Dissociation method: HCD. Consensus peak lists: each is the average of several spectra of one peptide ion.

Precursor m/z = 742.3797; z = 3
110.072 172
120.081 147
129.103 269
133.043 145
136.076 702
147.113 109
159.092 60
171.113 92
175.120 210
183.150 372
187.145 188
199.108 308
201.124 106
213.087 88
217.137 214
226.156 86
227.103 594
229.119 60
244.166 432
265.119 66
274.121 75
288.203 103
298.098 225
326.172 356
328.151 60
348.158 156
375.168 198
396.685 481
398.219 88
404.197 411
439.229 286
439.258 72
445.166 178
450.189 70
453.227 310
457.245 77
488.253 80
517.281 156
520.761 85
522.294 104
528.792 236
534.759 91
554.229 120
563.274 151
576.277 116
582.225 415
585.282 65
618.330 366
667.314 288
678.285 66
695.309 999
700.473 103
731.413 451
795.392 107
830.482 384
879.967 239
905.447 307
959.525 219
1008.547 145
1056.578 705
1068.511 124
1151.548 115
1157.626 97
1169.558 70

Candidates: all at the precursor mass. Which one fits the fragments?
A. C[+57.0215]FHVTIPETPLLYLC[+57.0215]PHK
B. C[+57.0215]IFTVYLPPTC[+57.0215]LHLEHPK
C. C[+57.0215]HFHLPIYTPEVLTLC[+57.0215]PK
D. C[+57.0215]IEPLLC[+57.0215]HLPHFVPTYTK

C

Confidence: very high
Fragment assignments: H immonium 110.072 | F immonium 120.081 | y(1)-H2O 129.103 | a(1) 133.043 | Y immonium 136.076 | y(1) 147.113 | internal-TP-CO 171.113 | internal-TP 199.108 | internal-EV-CO 201.124 | y(2)-H2O 226.156 | internal-PE 227.103 | internal-EV 229.119 | y(2) 244.166 | internal-YT 265.119 | internal-LC[+57.0215] 274.121 | b(2) 298.098 | internal-PEV 326.172 | internal-TPE 328.151 | b(5)++ 348.158 | internal-TLC[+57.0215] 375.168 | b(6)++ 396.685 | internal-FHL 398.219 | y(3) 404.197 | internal-PEVL 439.258 | b(3) 445.166 | b(7)++ 453.227 | internal-LTLC[+57.0215] 488.253 | y(4) 517.281 | y(9)++ 528.792 | b(8)++ 534.759 | a(4) 554.229 | b(9)-H2O++ 576.277 | b(4) 582.225 | b(9)++ 585.282 | y(5) 618.330 | a(5) 667.314 | b(5) 695.309 | y(6) 731.413 | y(7) 830.482 | b(7) 905.447 | y(8) 959.525 | y(9) 1056.578 | b(8) 1068.511 | b(9)-H2O 1151.548 | y(10) 1157.626 | b(9) 1169.558